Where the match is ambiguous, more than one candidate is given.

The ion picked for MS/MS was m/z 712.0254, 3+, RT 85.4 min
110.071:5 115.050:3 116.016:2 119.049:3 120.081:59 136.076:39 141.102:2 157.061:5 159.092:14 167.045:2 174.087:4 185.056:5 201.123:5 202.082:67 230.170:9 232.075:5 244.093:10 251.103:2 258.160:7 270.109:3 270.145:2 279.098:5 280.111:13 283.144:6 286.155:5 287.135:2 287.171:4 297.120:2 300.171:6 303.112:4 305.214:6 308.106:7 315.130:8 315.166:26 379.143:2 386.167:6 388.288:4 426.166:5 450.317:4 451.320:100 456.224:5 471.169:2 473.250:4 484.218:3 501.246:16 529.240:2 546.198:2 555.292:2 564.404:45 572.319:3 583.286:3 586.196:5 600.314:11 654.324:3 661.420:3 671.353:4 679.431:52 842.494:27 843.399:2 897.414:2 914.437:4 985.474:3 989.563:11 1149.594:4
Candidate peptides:
- SNIWVAGDAAC[Carbamidomethyl]FYDIK[TMTpro]: 99%
Calculated mass: 2133.0526 Da | Precursor error: +0.8 ppm | Intensity explained: 89% | Bonds covered: 13 of 15 | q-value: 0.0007 | Precursor neutral mass: 2133.054 Da
Peaks accounted for:
110.071 5 unassigned
115.050 3 unassigned
116.016 2 unassigned
119.049 3 unassigned
120.081 59 imm. F
136.076 39 imm. Y
141.102 2 unassigned
157.061 5 unassigned
159.092 14 imm. W
167.045 2 unassigned
174.087 4 a2
185.056 5 b2-NH3
201.123 5 unassigned
202.082 67 b2
230.170 9 unassigned
232.075 5 int(AC[Carbamidomethyl])
244.093 10 int(AGD)
251.103 2 int(YD-CO)
258.160 7 int(WV-CO)
270.109 3 unassigned
270.145 2 unassigned
279.098 5 int(YD)
280.111 13 int(C[Carbamidomethyl]F-CO)
283.144 6 unassigned
286.155 5 int(WV)
287.135 2 unassigned
287.171 4 a3
297.120 2 unassigned
300.171 6 int(IW)
303.112 4 int(AAC[Carbamidomethyl])
305.214 6 cleaved tag
308.106 7 int(C[Carbamidomethyl]F)
315.130 8 int(AGDA)
315.166 26 b3
379.143 2 int(AC[Carbamidomethyl]F)
386.167 6 unassigned
388.288 4 unassigned
426.166 5 int(FYD)
450.317 4 unassigned
451.320 100 y1
456.224 5 unassigned
471.169 2 int(C[Carbamidomethyl]FY)
473.250 4 a4
484.218 3 b4-NH3
501.246 16 b4
529.240 2 unassigned
546.198 2 unassigned
555.292 2 unassigned
564.404 45 y2
572.319 3 a5
583.286 3 b5-NH3
586.196 5 int(C[Carbamidomethyl]FYD)
600.314 11 b5
654.324 3 b6-NH3
661.420 3 y3-H2O
671.353 4 b6
679.431 52 y3
842.494 27 y4
843.399 2 b8
897.414 2 b9-NH3
914.437 4 b9
985.474 3 b10
989.563 11 y5
1149.594 4 y6

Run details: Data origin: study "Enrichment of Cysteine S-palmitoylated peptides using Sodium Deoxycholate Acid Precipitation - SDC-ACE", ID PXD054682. The study's record names Acyrthosiphon pisum and Mus musculus. Conditions of this sample: material: tissue membrane protein fraction (pooled TMT mix of six tissues); tmt channels: kidney, heart, brain, liver, brown adipose tissue, white adipose tissue (2 replicates each), tissue mixture; extract: SDC-ACE enriched de-palmitoylated peptides; method: TMTpro labelling, high pH RP fractionation, Orbitrap Exploris 480, HCD; fraction: high pH fraction 04. The digesting enzyme was trypsin. These are HCD spectra.